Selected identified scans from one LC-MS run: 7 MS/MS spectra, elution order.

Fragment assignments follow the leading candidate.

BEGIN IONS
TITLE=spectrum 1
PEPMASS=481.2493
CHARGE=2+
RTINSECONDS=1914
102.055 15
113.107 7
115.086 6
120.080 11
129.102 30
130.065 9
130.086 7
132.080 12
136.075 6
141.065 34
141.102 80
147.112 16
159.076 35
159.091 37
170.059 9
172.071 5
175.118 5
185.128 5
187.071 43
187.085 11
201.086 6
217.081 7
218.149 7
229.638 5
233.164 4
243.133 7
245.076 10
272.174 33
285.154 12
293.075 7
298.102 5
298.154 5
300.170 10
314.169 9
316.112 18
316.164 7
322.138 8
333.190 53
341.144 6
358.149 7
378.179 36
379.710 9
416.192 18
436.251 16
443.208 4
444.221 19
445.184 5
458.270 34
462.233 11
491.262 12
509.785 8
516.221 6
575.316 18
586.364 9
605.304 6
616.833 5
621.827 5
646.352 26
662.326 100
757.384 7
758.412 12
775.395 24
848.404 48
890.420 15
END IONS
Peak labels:
m/z 662.326: y6
m/z 848.404: y7
m/z 159.091: imm W
m/z 378.179: y3
m/z 272.174: a2
m/z 129.102: y1-H2O
m/z 416.192: y7-NH3²⁺
m/z 147.112: y1
m/z 491.262: y4
m/z 285.154: internal GNI
m/z 300.170: b2
m/z 358.149: internal WGN
m/z 130.086: y1-NH3
m/z 218.149: y2
m/z 605.304: y5
m/z 445.184: internal GNIC[Carbamidomethyl]
Peptide: IWGNIC[Carbamidomethyl]AK (prob. 99%)

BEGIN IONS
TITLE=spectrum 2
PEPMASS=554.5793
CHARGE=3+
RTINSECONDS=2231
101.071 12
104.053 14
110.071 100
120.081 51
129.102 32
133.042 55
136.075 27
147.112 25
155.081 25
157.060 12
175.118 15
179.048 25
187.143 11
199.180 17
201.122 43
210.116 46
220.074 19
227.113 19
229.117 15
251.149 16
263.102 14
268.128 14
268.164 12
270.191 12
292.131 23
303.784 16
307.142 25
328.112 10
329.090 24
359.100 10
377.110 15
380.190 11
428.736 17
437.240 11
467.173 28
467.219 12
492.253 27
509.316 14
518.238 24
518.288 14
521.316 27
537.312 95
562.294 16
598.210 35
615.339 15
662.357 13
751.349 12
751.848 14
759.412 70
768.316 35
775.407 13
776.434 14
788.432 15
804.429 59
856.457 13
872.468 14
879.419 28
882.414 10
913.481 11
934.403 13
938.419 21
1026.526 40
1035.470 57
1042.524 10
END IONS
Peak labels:
m/z 110.071: imm H
m/z 1035.470: y9
m/z 133.042: a1
m/z 768.316: y6
m/z 598.210: y4
m/z 129.102: y1-H2O
m/z 467.173: y3
m/z 307.142: y2
m/z 147.112: y1
m/z 518.238: y9²⁺
m/z 938.419: y8
m/z 220.074: a2
m/z 377.110: b3
m/z 751.848: y13²⁺ iso1
m/z 104.053: imm M
m/z 751.349: y13²⁺
m/z 268.164: internal PGL
m/z 467.219: b9-H2O²⁺
m/z 380.190: internal ELH
m/z 359.100: b3-H2O
Peptide: C[Carbamidomethyl]SELHPGLGLMC[Carbamidomethyl]C[Carbamidomethyl]K (prob. 99%)

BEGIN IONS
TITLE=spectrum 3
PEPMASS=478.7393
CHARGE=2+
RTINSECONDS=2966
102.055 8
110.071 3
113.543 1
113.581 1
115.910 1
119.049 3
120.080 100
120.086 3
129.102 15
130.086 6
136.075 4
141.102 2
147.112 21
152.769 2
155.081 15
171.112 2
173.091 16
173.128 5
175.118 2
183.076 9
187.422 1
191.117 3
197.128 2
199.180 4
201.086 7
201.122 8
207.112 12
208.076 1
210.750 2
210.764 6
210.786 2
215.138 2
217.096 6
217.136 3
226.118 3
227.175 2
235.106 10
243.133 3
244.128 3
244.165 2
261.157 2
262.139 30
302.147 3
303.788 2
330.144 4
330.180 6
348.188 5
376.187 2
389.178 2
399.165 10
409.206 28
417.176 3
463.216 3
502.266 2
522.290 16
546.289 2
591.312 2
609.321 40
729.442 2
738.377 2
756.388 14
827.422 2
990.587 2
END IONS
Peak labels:
m/z 120.080: imm F
m/z 609.321: y5
m/z 262.139: y2
m/z 409.206: y3
m/z 147.112: y1
m/z 173.091: a2
m/z 522.290: y4
m/z 129.102: y1-H2O
m/z 756.388: y6
m/z 207.112: internal FS-CO
m/z 235.106: internal FS
m/z 183.076: b2-H2O
m/z 201.122: internal SL
m/z 102.055: a1
m/z 201.086: b2
m/z 217.096: internal FS-H2O
m/z 130.086: y1-NH3
m/z 330.180: internal FSL-H2O
m/z 348.188: internal FSL
m/z 173.128: internal SL-CO
m/z 330.144: b3-H2O
m/z 417.176: b4-H2O
m/z 244.128: y2-H2O
m/z 463.216: internal SLFD
m/z 261.157: internal LF
m/z 376.187: internal LFD
m/z 827.422: y7
m/z 738.377: y6-H2O
m/z 591.312: y5-H2O
Peptide: EAFSLFDK (prob. 99%)

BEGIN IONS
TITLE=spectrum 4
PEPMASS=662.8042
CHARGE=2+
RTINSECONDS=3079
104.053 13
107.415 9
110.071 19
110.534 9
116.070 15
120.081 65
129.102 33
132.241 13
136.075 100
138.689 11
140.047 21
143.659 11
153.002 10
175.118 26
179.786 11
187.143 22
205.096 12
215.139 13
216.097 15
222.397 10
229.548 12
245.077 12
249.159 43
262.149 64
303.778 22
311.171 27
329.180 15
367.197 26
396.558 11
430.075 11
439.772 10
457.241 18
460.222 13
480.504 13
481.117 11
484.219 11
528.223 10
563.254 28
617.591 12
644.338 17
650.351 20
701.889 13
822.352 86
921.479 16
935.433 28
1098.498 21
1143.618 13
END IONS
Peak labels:
m/z 136.075: imm Y
m/z 822.352: y6
m/z 262.149: y2
m/z 935.433: y7
m/z 563.254: y4
m/z 175.118: y1
m/z 1098.498: y8
Peptide: EPYIC[Carbamidomethyl]VWDSR (prob. 90%)

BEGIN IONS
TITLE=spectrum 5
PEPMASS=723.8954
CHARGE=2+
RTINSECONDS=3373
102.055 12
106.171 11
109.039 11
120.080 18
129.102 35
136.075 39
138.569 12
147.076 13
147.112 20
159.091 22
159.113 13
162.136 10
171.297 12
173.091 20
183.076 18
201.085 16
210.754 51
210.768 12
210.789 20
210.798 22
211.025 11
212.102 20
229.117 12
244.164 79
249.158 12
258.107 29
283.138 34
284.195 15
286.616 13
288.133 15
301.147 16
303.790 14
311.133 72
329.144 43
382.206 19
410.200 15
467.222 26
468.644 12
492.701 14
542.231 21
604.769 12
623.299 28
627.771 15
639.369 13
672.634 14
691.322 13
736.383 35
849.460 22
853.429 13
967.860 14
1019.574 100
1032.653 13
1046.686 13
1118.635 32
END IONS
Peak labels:
m/z 1019.574: y9
m/z 244.164: y2
m/z 311.133: b4-H2O
m/z 329.144: b4
m/z 136.075: imm Y
m/z 129.102: y1-H2O
m/z 736.383: y6
m/z 1118.635: y10
m/z 258.107: b3
m/z 623.299: y5
m/z 467.222: b6-H2O
m/z 849.460: y7
m/z 173.091: a2
m/z 147.112: y1
m/z 183.076: b2-H2O
m/z 301.147: a4
m/z 201.085: b2
m/z 410.200: b5-H2O
m/z 284.195: internal GLI
m/z 102.055: a1
Peptide: EAGAVGLILYTDPK (prob. 99%)

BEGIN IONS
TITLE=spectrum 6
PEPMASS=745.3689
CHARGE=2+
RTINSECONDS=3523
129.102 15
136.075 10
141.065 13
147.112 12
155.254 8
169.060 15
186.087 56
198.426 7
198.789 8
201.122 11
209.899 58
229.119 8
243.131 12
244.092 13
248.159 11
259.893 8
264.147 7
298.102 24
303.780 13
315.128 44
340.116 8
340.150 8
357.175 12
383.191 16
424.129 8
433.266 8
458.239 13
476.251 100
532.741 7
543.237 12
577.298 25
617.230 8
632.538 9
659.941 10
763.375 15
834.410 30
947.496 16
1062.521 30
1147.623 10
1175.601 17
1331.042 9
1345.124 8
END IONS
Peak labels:
m/z 476.251: y4
m/z 186.087: b2
m/z 315.128: b3
m/z 1062.521: y9
m/z 834.410: y7
m/z 577.298: y5
m/z 298.102: b3-NH3
m/z 1175.601: y10
m/z 947.496: y8
m/z 763.375: y6
m/z 129.102: y1-H2O
m/z 169.060: b2-NH3
m/z 244.092: internal NE
m/z 458.239: y4-H2O
m/z 243.131: internal EL
m/z 147.112: y1
m/z 357.175: internal NEL
m/z 543.237: b5
m/z 248.159: y2
m/z 201.122: internal LD-CO
m/z 229.119: internal LD
Peptide: ANELDIAWTPMTK (prob. 99%)

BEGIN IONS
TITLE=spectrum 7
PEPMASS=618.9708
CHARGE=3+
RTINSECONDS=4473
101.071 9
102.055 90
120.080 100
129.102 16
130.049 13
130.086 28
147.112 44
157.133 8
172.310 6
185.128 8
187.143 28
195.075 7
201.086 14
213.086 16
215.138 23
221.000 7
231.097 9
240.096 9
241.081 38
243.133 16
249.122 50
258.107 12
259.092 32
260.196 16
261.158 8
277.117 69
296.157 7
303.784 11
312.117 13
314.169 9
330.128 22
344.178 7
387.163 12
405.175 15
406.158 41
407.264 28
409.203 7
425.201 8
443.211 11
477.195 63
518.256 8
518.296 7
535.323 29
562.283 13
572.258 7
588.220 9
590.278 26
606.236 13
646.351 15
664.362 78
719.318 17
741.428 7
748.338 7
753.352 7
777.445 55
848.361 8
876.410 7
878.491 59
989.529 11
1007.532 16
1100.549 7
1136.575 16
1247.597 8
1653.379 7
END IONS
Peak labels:
m/z 120.080: imm F
m/z 102.055: imm E
m/z 664.362: y5
m/z 277.117: b2
m/z 477.195: b4
m/z 878.491: y7
m/z 777.445: y6
m/z 249.122: a2
m/z 147.112: y1
m/z 406.158: b3
m/z 241.081: internal EE-H2O
m/z 259.092: internal EE
m/z 535.323: y4
m/z 130.086: y1-NH3
m/z 407.264: y3
m/z 187.143: internal TL-CO
m/z 590.278: b5
m/z 215.138: internal TL
m/z 330.128: internal EEA
m/z 719.318: b6
m/z 243.133: internal IE
m/z 213.086: internal ET-H2O
m/z 260.196: y2
m/z 1136.575: y9
m/z 129.102: y1-H2O
m/z 1007.532: y8
m/z 405.175: internal EQF
m/z 646.351: y5-H2O
m/z 201.086: internal EA
m/z 312.117: internal EEA-H2O
m/z 562.283: a5
m/z 387.163: internal EQF-H2O
m/z 258.107: internal EQ
m/z 443.211: internal EEAI
m/z 989.529: y8-H2O
m/z 101.071: imm Q
m/z 314.169: internal EAI
m/z 231.097: internal ET
m/z 240.096: internal EQ-H2O
m/z 157.133: internal AI-CO
m/z 1247.597: y10-H2O
m/z 518.256: internal LEQF
m/z 185.128: internal AI
m/z 261.158: internal FL
m/z 848.361: b7
m/z 296.157: internal EAI-H2O
m/z 518.296: y4-NH3
m/z 344.178: internal ETL
Peptide: FEEAIEEETLEQFLK (prob. 99%)

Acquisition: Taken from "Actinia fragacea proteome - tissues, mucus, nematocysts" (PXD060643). Sample source (organism): Actinia fragacea. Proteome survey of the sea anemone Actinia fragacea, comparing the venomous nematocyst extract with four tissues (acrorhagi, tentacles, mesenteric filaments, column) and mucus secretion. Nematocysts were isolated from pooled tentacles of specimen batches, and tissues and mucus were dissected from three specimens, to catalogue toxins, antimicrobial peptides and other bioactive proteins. Proteolytic enzyme: trypsin. These are HCD spectra acquired on Q Exactive HF.